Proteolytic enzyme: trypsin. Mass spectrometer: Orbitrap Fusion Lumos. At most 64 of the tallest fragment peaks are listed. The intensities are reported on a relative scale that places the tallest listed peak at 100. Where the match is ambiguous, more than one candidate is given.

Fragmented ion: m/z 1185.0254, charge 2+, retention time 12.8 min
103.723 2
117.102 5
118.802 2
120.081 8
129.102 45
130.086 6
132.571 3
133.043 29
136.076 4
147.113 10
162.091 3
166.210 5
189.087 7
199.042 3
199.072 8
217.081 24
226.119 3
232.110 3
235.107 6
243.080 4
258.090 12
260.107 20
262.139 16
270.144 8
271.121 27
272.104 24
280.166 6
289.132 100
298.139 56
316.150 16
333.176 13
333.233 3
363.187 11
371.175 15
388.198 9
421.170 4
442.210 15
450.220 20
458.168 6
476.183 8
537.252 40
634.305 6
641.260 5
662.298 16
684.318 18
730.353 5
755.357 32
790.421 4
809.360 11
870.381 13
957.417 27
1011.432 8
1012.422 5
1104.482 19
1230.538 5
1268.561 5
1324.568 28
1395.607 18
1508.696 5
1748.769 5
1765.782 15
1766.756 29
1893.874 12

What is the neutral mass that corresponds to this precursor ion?
By the relation M = (m/z − 1.00728) × 2, M is 2368.036 Da.

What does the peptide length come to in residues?
The peptide has 21 residues.

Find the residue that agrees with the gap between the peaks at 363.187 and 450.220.
Taking the difference yields 87.033, in agreement with serine (S), residue mass 87.032.

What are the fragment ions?
120.081,F immonium
129.102,y1-H2O
130.086,y1-NH3
133.043,C(cam) immonium
136.076,Y immonium
147.113,y1
189.087,a2
199.072,b2-H2O
217.081,b2
232.110,int(VC[Carbamidomethyl]-CO)
235.107,int(FS)
258.090,int(PC[Carbamidomethyl])
260.107,int(VC[Carbamidomethyl])
262.139,y2
289.132,int(C[Carbamidomethyl]K)
298.139,b3-H2O
316.150,b3
363.187,y3
371.175,int(PC[Carbamidomethyl]L)
421.170,int(FSDA)
442.210,int(PC[Carbamidomethyl]LA)
450.220,y4
458.168,b4-H2O
476.183,b4
537.252,y5
662.298,int(PC[Carbamidomethyl]LAGY)
684.318,y6
755.357,y7
870.381,y8
957.417,y9
1104.482,y10
1324.568,y12
1395.607,y13
1508.696,y14
1748.769,y16-NH3
1765.782,y16
1893.874,y17

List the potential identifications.
DTVC[Carbamidomethyl]KPC[Carbamidomethyl]LAGYFSDAFSSTDK - 99%

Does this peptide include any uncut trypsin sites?
There are none.

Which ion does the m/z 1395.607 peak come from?
m/z: 1395.607 | Ion: y13 | Description: the last 13 residues (AGYFSDAFSSTDK), charge 1+

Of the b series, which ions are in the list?
b2, b3 and b4.

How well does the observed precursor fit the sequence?
The m/z calculates to 1185.0249, so the error is +0.5 ppm.